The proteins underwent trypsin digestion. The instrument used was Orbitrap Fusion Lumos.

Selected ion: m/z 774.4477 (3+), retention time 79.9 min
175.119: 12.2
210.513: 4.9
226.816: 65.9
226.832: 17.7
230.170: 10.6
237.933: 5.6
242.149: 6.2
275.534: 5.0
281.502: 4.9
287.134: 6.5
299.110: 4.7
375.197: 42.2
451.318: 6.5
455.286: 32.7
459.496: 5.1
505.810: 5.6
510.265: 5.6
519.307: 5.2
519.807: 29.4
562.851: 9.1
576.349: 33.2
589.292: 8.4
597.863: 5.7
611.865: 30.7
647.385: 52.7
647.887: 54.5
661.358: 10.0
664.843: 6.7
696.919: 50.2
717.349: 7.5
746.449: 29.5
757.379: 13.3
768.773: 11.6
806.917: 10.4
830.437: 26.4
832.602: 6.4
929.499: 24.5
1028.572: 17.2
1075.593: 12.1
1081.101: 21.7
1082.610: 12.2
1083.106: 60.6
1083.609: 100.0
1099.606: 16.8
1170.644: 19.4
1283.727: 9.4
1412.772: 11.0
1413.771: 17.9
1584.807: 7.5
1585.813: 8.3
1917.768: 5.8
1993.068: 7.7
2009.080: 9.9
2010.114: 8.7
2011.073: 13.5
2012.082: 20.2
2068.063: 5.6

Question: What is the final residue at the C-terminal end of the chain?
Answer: It is arginine (R).

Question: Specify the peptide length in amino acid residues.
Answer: The peptide is 16 residues long.

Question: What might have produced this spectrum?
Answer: [TMTpro]-K[TMTpro]GDEIAAVVLQVDAER [0.99]

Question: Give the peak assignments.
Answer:
175.119 → y1+ +R
375.197 → y3+ +AE
589.292 → y5+ +VD
717.349 → y6+ +Q
830.437 → y7+ +L
929.499 → y8+ +V
1028.572 → y9+ +V
1099.606 → y10+ +A
1170.644 → y11+ +A
1283.727 → y12+ +I
1412.772 → y13+ +E
1584.807 → y15+ +GD
455.286 → b3++ +[TMTpro]-K[TMTpro]GD
519.807 → b4++ +E
576.349 → b5++ +I
611.865 → b6++ +A
647.385 → b7++ +A
696.919 → b8++ +V
746.449 → b9++ +V
287.134 → y2-NH3+
768.773 → parent-NH3+++
242.149 → internal-LQ
647.887 → b7++ isotope
1413.771 → y13+ isotope
1585.813 → y15+ isotope

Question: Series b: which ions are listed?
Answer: b3, b4, b5, b6, b7, b8 and b9.

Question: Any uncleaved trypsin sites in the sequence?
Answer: The enzyme failed to cut after K1, giving a count of 1.